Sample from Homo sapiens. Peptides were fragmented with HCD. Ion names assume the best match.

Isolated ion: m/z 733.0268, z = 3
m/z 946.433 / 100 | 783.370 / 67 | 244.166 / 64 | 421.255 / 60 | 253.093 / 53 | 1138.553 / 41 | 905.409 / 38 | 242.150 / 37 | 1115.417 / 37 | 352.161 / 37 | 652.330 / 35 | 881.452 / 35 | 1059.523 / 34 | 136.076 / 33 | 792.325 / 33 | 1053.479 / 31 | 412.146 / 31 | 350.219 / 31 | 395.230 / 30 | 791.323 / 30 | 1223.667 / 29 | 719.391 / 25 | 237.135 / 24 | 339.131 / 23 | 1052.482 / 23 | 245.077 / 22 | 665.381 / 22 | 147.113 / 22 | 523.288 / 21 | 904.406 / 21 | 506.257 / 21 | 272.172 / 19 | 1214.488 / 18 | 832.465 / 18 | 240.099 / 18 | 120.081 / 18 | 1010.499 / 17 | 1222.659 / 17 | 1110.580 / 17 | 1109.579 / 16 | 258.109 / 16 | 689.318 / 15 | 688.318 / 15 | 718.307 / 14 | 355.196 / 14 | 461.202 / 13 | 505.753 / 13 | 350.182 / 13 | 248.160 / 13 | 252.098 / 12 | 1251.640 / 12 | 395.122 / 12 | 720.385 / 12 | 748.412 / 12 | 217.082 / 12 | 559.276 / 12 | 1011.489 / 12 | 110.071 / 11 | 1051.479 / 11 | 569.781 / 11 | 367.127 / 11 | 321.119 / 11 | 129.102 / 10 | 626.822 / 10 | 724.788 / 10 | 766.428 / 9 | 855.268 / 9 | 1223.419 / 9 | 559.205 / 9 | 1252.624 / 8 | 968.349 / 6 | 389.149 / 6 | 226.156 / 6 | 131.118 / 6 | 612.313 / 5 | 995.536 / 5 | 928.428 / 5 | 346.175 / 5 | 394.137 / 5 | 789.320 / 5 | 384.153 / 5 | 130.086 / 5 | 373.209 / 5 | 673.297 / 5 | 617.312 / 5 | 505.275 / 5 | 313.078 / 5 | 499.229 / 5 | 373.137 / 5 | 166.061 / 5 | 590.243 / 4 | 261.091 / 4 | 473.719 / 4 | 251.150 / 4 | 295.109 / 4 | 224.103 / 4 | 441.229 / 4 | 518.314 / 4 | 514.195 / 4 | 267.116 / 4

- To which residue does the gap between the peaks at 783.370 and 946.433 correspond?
  For a gap of 163.063, the match is tyrosine (Y), with residue mass 163.063.

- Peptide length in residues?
  18 residues in total.

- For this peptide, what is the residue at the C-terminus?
  Lysine (K).

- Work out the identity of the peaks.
  - 147.113: y1
- 248.160: y2
- 395.230: y3
- 523.288: y4
- 652.330: y5
- 783.370: y6
- 946.433: y7
- 473.719: y7++
- 1059.523: y8
- 237.135: b2
- 350.219: b3
- 421.255: b4
- 518.314: b5
- 665.381: b6
- 766.428: b7
- 881.452: b8
- 441.229: b8++
- 1010.499: b9
- 505.753: b9++
- 1138.553: b10
- 569.781: b10++
- 1251.640: b11
- 129.102: y1-H2O
- 130.086: y1-NH3
- 505.275: y4-H2O
- 506.257: y4-NH3
- 928.428: y7-H2O
- 748.412: b7-H2O
- 617.312: b11-H2O++
- 217.082: int(TD)
- 240.099: int(EQ-H2O)
- 242.150: int(QL)
- 245.077: int(DE)
- 251.150: int(HL)
- 258.109: int(EQ)
- 261.091: int(ME)
- 267.116: int(YM-CO)
- 295.109: int(YM)
- 346.175: int(PFT)
- 373.137: int(DEQ)
- 389.149: int(MEQ)
- 461.202: int(PFTD)
- 590.243: int(PFTDE)
- 718.307: int(PFTDEQ)
- 110.071: imm. H
- 120.081: imm. F
- 136.076: imm. Y

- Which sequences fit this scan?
  VHLAPFTDEQLYMEQFTK (99%)

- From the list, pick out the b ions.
  b2, b3, b4, b5, b6, b7, b8, b9, b10 and b11.